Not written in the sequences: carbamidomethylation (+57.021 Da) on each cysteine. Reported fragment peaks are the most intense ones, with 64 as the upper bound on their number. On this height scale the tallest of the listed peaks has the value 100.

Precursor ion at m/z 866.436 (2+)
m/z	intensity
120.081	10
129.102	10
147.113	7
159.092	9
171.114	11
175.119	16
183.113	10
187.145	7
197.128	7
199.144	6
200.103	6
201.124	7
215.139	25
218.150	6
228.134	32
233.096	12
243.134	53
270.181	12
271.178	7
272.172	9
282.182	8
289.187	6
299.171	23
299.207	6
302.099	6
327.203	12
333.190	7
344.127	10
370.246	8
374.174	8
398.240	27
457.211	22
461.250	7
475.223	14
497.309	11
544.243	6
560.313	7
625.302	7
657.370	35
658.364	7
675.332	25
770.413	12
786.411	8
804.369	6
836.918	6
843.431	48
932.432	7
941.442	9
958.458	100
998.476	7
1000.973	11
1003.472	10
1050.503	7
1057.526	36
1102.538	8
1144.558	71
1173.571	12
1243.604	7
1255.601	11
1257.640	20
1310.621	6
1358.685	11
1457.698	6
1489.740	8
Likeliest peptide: LEMTLSVN[+0.9840]GEPVQSAR
P(correct): 99%
Calculated monoisotopic mass: 1730.8509 Da
Matched intensity: 64%
Protein match: 4-oxalocrotonate decarboxylase (MXAN_0925, Q1DDT7)
Measured neutral mass: 1730.857 Da
Order taken from the database: L1-E2, S14-A15
Fragment annotation:
175.12,y1
333.19,y3
461.25,y4
560.31,y5
657.37,y6
786.41,y7
843.43,y8
958.46,y9
1057.53,y10
1144.56,y11
1257.64,y12
1358.69,y13
1489.74,y14
243.13,b2
374.17,b3
475.22,b4
675.33,b6
941.44,y9-NH3
457.21,b4-H2O
215.14,a2
183.11,int(LS-H2O)
197.13,int(PV)
201.12,int(LS)
228.13,int(VQ)
233.10,int(MT)
302.10,int(N[+0.9840]GE)

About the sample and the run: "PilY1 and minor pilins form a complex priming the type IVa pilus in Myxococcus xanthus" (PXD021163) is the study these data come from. The sample was taken from Myxococcus xanthus DK 1622. Sample conditions: strain: DK1622 derivative. Digestion protease: trypsin. Source instrument: Q Exactive.